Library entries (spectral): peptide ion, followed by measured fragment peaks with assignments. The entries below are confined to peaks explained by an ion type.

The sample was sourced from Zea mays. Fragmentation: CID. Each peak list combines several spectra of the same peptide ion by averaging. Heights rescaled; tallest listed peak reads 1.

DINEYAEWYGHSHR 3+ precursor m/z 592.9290
1142.498 0.14 y9 / 1071.460 0.16 y8 / 942.419 0.32 y7 / 774.822 1.00 y12(2+) / 766.310 0.34 y12-NH3(2+) / 765.817 0.08 y12-H2O(2+) / 756.342 0.52 y6 / 717.802 0.32 y11(2+) /
708.795 0.13 y11-H2O(2+) / 653.282 0.57 y10(2+) / 571.751 0.37 y9(2+) / 536.257 0.15 y4 / 536.235 0.19 y8(2+) / 478.186 0.06 int NEYA / 472.202 0.15 b4 / 471.711 0.12 y7(2+) /
407.149 0.10 int NEY / 399.203 0.15 y3 / 343.155 0.10 b3 / 244.086 0.10 int NE / 201.119 0.19 a2
Probability correct: 99%

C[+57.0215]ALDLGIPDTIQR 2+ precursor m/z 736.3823
1240.674 0.11 y11 / 1127.583 0.12 y10 / 1012.562 0.18 y9 / 899.479 0.51 y8 / 842.460 0.10 y7 / 744.356 0.06 b7+i / 743.362 0.21 b7 / 729.378 1.00 y6 /
727.864 0.04 parent-NH3(2+) / 725.361 0.04 b7-H2O / 715.367 0.11 a7 / 656.353 0.04 y12(2+) / 630.283 0.28 b6 / 573.260 0.17 b5 / 555.249 0.05 b5-H2O / 545.269 0.13 a5 /
517.299 0.07 y4 / 460.180 0.15 b4 / 345.153 0.15 b3 / 232.071 0.05 b2
Probability correct: 99%